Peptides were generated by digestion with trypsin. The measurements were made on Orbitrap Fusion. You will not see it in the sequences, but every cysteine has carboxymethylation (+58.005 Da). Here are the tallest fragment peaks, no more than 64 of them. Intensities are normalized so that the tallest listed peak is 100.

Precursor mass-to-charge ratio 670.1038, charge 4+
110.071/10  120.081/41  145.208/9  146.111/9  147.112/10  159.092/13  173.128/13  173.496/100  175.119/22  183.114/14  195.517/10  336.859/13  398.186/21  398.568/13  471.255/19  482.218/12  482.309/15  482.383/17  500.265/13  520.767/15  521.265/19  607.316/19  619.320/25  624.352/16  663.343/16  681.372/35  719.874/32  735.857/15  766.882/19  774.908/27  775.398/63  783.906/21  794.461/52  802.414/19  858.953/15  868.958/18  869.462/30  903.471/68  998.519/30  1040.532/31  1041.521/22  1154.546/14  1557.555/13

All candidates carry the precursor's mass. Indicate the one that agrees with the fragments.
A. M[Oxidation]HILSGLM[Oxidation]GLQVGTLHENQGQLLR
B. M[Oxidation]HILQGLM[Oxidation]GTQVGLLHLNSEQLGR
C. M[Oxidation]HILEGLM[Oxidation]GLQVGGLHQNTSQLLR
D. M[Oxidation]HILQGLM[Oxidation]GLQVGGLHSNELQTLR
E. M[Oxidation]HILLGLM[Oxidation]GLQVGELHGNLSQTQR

Option E.

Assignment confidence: 99%
Fragment ions: 175.119 (y1) | 619.320 (y5) | 903.471 (y8) | 1040.532 (y9) | 520.767 (y9^2+) | 719.874 (y13^2+) | 783.906 (y14^2+) | 868.958 (y16^2+) | 398.186 (b3) | 624.352 (b5) | 681.372 (b6) | 794.461 (b7) | 471.255 (b8^2+) | 998.519 (b9) | 774.908 (y14-H2O^2+) | 775.398 (y14-NH3^2+) | 110.071 (immonium H) | 521.265 (y9^2+ isotope) | 869.462 (y16^2+ isotope)